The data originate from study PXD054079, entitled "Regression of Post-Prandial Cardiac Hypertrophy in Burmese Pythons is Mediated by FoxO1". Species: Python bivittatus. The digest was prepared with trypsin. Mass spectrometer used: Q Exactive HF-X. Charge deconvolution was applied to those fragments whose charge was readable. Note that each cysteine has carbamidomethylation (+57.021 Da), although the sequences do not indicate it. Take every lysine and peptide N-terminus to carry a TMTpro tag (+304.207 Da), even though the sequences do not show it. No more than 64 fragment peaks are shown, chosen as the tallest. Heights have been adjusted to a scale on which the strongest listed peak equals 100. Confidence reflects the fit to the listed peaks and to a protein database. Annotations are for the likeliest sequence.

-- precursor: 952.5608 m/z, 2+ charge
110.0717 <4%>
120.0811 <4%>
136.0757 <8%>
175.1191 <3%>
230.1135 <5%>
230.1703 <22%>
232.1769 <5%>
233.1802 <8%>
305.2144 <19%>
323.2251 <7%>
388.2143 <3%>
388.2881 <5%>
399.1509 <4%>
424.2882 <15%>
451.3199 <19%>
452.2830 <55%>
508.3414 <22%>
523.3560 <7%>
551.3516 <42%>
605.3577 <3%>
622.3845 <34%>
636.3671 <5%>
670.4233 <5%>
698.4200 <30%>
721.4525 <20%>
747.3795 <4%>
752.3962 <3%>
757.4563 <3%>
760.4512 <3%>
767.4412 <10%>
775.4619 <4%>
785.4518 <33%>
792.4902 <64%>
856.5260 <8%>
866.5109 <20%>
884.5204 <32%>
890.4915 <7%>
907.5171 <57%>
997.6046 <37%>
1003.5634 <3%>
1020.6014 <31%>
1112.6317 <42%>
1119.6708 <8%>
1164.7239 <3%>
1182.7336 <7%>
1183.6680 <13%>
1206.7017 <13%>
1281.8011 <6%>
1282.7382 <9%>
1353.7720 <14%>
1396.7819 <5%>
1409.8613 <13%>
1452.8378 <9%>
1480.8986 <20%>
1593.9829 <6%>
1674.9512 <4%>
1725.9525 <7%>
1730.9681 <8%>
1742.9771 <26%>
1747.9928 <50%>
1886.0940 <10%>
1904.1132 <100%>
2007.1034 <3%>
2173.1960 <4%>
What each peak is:
p+ 1904.11
y5+ 792.49
y6+ 907.52
b1+ 452.28
b7+ 1112.63
b2+ 551.35
b6+ 997.60
y3+ 622.38
b4+ 785.45
b5+ 884.52
y7+ 1020.60
b3+ 698.42
y2+ 508.34
y4+ 721.45
b5-H2O+ 866.51
y1+ 451.32
intact tag 305.21
a1+ 424.29
y10+ 1353.77
b8+ 1183.67
y9+ 1206.70
b4-H2O+ 767.44
y11+ 1452.84
b9+ 1282.74
a5+ 856.53
y8+ 1119.67
a2+ 523.36
y6-NH3+ 890.49
b10+ 1396.78
a3+ 670.42
imm. F 120.08
y5-NH3+ 775.46
a4+ 757.46
y3-NH3+ 605.36
Candidate: FVFSVLDAVNGK (confidence 0.99)
Modifications: only the fixed ones | Chemical formula: C77[13C]14H144N16[15N]4O23 | Theoretical neutral mass: 1903.1064 Da | Mass error: +0.3 ppm | Share of listed intensity explained: 75% | Cleavages seen: 11 of 11 | From protein: Malate dehydrogenase (MDH2, A0A9F2WB68) | Location: 258-269 | Stretches of unproven order: none